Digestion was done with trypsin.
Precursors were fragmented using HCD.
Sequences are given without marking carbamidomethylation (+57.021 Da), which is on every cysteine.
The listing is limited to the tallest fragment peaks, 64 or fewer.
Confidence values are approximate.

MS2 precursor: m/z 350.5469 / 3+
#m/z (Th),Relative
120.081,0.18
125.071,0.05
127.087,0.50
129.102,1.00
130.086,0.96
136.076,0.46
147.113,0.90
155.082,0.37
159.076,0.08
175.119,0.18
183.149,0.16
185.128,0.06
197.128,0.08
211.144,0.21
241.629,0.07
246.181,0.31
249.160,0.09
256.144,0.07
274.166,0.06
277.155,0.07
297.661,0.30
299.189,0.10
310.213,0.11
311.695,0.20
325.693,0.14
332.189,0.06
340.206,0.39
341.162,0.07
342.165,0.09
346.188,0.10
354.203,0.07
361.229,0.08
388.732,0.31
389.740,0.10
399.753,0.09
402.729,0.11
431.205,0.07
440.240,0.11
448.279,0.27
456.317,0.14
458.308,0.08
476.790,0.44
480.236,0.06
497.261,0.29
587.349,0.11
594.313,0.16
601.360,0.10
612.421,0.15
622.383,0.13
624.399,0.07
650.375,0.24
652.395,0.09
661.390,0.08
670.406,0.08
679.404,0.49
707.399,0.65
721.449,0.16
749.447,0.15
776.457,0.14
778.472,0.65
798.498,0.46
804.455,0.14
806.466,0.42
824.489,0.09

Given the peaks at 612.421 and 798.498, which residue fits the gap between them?
A difference of 186.077 is observed; it matches tryptophan (W), residue mass 186.079.

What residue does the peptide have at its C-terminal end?
K, lysine.

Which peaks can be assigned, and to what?
127.087 is a2 | 129.102 is y1-H2O | 130.086 is y1-NH3 | 147.113 is y1 | 155.082 is b2 | 246.181 is y2 | 297.661 is b5²⁺ | 299.189 is y7³⁺ | 310.213 is internal-PLV | 341.162 is internal-GPW | 346.188 is b6²⁺ | 399.753 is y6²⁺ | 402.729 is b7²⁺ | 440.240 is internal-PWR | 448.279 is y7²⁺ | 456.317 is y4 | 476.790 is y8²⁺ | 497.261 is internal-GPWR | 594.313 is b5 | 612.421 is y5 | 650.375 is internal-PWRPL | 749.447 is internal-PWRPLV | 776.457 is a7 | 798.498 is y6 | 804.455 is b7

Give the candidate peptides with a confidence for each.
PGPWRPLVK
Confidence in the match: 99%